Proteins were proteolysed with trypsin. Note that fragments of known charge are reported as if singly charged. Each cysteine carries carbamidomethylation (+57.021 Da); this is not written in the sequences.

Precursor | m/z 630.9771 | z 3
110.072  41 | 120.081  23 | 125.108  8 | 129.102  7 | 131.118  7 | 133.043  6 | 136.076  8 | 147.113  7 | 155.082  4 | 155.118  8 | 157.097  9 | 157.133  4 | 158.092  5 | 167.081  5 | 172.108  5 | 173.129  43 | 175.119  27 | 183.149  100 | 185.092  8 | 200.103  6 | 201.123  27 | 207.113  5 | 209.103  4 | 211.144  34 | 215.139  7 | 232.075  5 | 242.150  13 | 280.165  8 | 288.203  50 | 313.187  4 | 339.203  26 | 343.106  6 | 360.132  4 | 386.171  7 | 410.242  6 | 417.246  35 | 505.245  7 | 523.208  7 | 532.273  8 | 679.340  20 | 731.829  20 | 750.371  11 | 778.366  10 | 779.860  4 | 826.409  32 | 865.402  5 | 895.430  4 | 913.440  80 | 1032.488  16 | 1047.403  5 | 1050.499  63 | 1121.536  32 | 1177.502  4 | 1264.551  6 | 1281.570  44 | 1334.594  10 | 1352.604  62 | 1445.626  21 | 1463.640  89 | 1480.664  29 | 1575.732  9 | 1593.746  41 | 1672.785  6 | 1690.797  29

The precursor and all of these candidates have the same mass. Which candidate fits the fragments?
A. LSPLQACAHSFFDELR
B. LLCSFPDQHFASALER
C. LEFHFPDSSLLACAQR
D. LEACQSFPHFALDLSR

A = LSPLQACAHSFFDELR.

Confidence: 99%
Matched peaks: int PL-CO at 183.149 | y12-NH3+ at 1463.640 | y7+ at 913.440 | y8+ at 1050.499 | y11+ at 1352.604 | y2+ at 288.203 | y10+ at 1281.570 | a2+ at 173.129 | H immonium at 110.072 | y13+ at 1593.746 | y3+ at 417.246 | int PL at 211.144 | y9+ at 1121.536 | y6+ at 826.409 | y14+ at 1690.797 | y12+ at 1480.664 | b2+ at 201.123 | y1+ at 175.119 | int PLQ at 339.203 | F immonium at 120.081 | y12-H2O++ at 731.829 | y5+ at 679.340 | y8-H2O+ at 1032.488 | int LQ at 242.150 | y11-H2O+ at 1334.594 | int SP-CO at 157.097 | y13-H2O+ at 1575.732 | y4+ at 532.273 | b3-H2O+ at 280.165 | int SP at 185.092 | y14-H2O+ at 1672.785 | int QA at 200.103 | int PLQA at 410.242 | C(cam) immonium at 133.043 | y10-NH3+ at 1264.551 | int SP-H2O at 167.081 | int AC at 232.075 | y1-NH3+ at 158.092 | int QA-CO at 172.108 | int AH at 209.103 | int QAC at 360.132 | y7-H2O+ at 895.430 | int LQA at 313.187